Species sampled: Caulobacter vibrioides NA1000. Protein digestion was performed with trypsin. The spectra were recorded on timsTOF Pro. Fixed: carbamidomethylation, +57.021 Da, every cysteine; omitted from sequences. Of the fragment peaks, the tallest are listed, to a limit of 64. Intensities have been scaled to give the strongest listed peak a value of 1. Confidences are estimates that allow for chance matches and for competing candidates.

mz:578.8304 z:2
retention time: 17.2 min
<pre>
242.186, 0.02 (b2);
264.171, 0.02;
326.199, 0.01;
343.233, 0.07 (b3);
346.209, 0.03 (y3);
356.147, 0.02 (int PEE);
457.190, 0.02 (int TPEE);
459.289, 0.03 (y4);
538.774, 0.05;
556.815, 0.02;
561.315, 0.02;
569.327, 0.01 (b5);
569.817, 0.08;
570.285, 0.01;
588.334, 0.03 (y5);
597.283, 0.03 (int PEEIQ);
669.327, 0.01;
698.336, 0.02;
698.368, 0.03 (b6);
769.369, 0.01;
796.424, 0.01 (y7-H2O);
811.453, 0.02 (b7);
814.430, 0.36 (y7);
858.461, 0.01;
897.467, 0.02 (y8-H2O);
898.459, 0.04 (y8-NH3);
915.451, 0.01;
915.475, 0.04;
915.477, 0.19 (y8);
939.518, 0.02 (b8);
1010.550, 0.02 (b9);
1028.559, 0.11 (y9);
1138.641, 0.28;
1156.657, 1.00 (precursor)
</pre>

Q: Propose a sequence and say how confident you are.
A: KLTPEEIQAK 99%

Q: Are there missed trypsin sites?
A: 1 in total, after K1.

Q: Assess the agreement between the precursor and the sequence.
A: theoretical_mz=578.8322; error=-3.2 ppm.